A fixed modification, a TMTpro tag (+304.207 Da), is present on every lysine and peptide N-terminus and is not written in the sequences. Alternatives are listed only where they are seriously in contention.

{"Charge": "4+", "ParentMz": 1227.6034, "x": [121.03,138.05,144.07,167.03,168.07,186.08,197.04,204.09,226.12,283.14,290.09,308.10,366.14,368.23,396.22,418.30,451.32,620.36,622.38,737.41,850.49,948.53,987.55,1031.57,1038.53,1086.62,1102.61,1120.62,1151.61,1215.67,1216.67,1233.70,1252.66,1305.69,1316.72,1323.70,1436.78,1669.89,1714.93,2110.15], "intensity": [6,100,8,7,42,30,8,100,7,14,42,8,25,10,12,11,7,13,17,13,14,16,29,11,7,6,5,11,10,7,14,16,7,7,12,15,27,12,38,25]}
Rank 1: unassigned
Neutral mass: 4906.384 Da

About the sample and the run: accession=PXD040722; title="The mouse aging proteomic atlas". Organism(s): Mus musculus. Sample details: strain: C57BL/6J; genotype: wild type; mixed in run: ages 6, 15, 24 and 30 months. Cleaved with trypsin. Source instrument: Orbitrap Fusion Lumos.